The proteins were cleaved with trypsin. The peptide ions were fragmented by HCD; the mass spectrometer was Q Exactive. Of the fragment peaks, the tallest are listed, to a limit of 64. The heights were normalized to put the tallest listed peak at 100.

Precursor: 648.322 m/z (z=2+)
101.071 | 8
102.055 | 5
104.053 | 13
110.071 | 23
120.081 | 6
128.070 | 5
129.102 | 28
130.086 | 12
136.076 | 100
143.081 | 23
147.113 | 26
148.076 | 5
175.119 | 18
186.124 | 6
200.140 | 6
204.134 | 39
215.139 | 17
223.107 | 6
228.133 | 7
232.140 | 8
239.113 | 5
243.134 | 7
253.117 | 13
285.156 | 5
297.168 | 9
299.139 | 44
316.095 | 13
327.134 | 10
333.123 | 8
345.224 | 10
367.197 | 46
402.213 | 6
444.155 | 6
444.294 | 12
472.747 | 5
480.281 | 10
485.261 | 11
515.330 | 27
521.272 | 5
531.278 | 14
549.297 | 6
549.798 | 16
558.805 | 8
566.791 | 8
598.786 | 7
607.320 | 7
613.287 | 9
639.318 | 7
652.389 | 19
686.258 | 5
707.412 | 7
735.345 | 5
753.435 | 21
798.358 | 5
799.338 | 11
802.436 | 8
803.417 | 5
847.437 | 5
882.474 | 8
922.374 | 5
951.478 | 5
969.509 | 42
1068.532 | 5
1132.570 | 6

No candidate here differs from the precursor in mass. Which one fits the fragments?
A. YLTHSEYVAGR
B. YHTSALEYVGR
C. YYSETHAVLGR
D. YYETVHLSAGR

Choice C, YYSETHAVLGR.

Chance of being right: 99%
Interpreted peaks:
- imm(Y), 136.076
- a2, 299.139
- y9, 969.509
- y5, 515.330
- imm(H), 110.071
- y7, 753.435
- y6, 652.389
- y1, 175.119
- y4, 444.294
- y9(2+), 485.261
- b2, 327.134
- y3, 345.224
- y10(2+), 566.791
- y2, 232.140
- y8, 882.474
- precursor-H2O(2+), 639.318
- y10, 1132.570
- imm(E), 102.055
- internal TH, 239.113